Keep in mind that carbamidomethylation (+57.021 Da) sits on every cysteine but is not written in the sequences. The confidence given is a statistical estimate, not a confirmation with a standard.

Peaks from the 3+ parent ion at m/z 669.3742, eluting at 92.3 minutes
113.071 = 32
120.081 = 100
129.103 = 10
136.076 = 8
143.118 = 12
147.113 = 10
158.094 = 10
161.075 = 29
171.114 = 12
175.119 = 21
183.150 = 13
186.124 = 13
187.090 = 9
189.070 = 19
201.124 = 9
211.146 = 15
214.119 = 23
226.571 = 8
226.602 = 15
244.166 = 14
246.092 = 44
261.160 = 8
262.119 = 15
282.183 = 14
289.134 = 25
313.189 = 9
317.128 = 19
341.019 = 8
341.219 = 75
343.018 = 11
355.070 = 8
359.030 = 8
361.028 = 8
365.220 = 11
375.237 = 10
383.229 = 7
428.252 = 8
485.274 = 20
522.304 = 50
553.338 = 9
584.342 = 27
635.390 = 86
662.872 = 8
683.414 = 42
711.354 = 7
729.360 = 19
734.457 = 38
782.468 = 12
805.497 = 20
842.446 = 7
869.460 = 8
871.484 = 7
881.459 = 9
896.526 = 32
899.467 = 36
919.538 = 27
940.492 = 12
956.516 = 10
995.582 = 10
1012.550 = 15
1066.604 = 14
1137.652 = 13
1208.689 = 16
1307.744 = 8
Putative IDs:
1) GMGAPLATVAAFNAVLFTVR 99%
Formula: C92H148N24O24S
Calculated monoisotopic mass: 2005.0819 Da
Matched intensity: 53%
Precursor neutral mass: 2005.101 Da
Residues whose order the peaks leave open: G1-M2, P5-T8, T18-V19
Labelled peaks: 120.08 [imm F], 158.09 [y1-NH3], 161.08 [a2], 175.12 [y1], 183.15 [internal PL-CO], 189.07 [b2], 201.12 [internal TV], 211.15 [internal PL], 246.09 [b3], 261.16 [internal LF], 262.12 [internal FN], 282.18 [internal APL], 289.13 [a4], 317.13 [b4], 375.24 [y3], 383.23 [internal PLAT], 522.30 [y4], 553.34 [internal PLATVA], 635.39 [y5], 734.46 [y6], 805.50 [y7], 869.46 [b10], 919.54 [y8], 940.49 [b11], 1066.60 [y9], 1137.65 [y10], 1208.69 [y11], 1307.74 [y12]
Apparently also in the isolation window: LGVCADLLGLVNVVVGSPPK [z=3] - 147.11 [y1], 171.11 [b2], 244.17 [y2], 341.22 [y3], 428.25 [y4], 485.27 [y5], 584.34 [y6], 683.41 [y7], 729.36 [b7], 842.45 [b8], 896.53 [y9], 899.47 [b9], 1012.55 [b10]

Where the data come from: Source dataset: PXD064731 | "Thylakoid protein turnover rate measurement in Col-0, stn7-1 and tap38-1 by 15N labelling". organism=Arabidopsis thaliana. Sample details: strain: Col-0; genotype: wild type; treatment: 15N metabolic labelling. enzyme=trypsin. Mass spectrometer Orbitrap Exploris 240, fragmentation HCD.